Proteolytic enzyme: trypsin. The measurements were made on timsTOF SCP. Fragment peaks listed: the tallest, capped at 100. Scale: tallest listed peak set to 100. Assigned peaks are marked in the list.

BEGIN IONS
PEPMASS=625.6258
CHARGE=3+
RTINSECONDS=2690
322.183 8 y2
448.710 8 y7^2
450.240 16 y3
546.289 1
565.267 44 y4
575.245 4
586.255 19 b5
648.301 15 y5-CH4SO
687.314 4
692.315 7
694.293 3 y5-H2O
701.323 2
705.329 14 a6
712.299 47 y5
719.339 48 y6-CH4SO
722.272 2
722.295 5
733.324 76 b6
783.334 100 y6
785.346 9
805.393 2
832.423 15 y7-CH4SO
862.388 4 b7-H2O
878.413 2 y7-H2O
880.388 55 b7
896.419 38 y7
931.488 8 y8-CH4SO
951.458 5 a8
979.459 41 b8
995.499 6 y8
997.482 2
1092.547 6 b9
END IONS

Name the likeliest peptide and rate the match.
LHGYDFFVIAM[+15.9949]DQFR
Assignment confidence: confident, 99%

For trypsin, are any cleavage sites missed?
None were missed.

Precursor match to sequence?
Theoretical m/z = 625.6347, thus error = -14.2 ppm.

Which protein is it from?
Laccase BP76 (A0A0S3AND7), residues 547 to 561.

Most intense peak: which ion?
At m/z 783.334 the ion is y6, which denotes the last 6 residues (AMDQFR), charge 1+.